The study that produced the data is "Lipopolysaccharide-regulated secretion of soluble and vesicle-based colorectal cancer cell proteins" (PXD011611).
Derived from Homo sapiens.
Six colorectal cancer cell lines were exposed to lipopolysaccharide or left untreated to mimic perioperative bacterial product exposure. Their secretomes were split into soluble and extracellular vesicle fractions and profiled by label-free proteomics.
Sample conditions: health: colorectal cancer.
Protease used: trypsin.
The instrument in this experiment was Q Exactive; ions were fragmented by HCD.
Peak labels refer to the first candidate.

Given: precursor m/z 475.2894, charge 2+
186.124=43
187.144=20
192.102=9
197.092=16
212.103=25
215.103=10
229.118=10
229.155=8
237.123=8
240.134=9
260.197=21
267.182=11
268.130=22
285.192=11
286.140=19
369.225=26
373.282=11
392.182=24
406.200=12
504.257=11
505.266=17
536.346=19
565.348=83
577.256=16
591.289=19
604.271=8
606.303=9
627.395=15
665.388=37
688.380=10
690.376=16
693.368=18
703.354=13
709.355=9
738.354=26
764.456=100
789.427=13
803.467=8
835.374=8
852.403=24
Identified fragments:
m/z 186.124: b2
m/z 260.197: y2
m/z 267.182: b3-H2O
m/z 285.192: b3
m/z 373.282: y3
m/z 392.182: internal VEY
m/z 406.200: internal EYL
m/z 505.266: internal VEYL
m/z 536.346: y4
m/z 665.388: y5
m/z 690.376: b6
m/z 764.456: y6
m/z 803.467: b7
Candidates: {"GKVEYLLK": 0.99}
Monoisotopic mass: 948.5644 Da; Precursor error: -0.2 ppm; Share of listed intensity explained: 42%; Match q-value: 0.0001; Source protein: Chromobox protein homolog 1 (CBX1, P83916); Protein positions: 34-41; Neutral mass: 948.564 Da; Order not fixed by the main ion series: G1-K2
Looks chimeric with: PNFSGNWK [z=2] - b2 212.103, y4 504.257, y5 591.289, y6 738.354, y7 852.403